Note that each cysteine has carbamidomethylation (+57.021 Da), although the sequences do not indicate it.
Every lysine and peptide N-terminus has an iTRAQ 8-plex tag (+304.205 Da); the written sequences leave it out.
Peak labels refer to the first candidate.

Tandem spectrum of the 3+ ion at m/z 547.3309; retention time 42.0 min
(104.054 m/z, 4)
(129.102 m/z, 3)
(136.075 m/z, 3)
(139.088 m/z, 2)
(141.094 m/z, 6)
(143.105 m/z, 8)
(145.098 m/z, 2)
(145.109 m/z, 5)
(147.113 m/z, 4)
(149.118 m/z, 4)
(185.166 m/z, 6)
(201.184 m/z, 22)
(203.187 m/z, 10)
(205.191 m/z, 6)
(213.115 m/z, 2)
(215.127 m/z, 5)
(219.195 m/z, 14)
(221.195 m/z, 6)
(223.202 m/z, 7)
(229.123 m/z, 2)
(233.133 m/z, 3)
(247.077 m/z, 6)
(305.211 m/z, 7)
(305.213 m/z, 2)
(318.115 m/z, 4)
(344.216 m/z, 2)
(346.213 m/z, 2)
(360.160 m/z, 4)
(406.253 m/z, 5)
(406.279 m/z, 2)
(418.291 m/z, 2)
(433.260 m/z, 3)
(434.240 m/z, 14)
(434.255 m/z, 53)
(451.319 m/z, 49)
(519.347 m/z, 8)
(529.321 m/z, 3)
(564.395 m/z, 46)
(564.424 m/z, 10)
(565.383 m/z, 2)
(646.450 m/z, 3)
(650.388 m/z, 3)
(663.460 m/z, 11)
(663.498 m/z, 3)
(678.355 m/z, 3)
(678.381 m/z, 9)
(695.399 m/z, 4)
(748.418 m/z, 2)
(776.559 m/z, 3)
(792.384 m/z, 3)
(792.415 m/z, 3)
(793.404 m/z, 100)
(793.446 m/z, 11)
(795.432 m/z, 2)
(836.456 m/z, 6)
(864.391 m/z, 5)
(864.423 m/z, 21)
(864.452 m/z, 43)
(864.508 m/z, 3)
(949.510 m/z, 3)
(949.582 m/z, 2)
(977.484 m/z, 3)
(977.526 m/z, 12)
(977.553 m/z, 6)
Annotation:
451.319,y1 +K
564.395,y2 +L
663.460,y3 +V
776.559,y4 +L
434.255,b1 +E
678.381,b3 +IM
793.404,b4 +D
864.452,b5 +A
977.526,b6 +L
646.450,y3-17
529.321,b2-18
406.253,a1
519.347,a2
650.388,a3
247.077,int. MD
360.160,int. IMD
104.054,M immonium
305.213,cleaved tag
Leading candidate: EIMDALVLK (confidence 99%)
Modified residues: only the fixed ones; Theoretical neutral mass: 1638.9840 Da; Precursor mass error: -8.0 ppm; Matched intensity: 59%; Bonds covered: 7 of 8; From protein: B3/B4 tRNA-binding domain-containing protein (LRRC47, A0ABI8AMI9); Residues: 496-504; Taxon: Felis catus; Observed mass: 1638.971 Da

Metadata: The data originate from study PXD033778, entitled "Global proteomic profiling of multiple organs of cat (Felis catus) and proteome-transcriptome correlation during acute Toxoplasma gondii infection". Sample species: Felis catus. Experimental condition: time: 7 days post-infection. Peptides were produced with trypsin as the protease. MS used: TripleTOF 5600.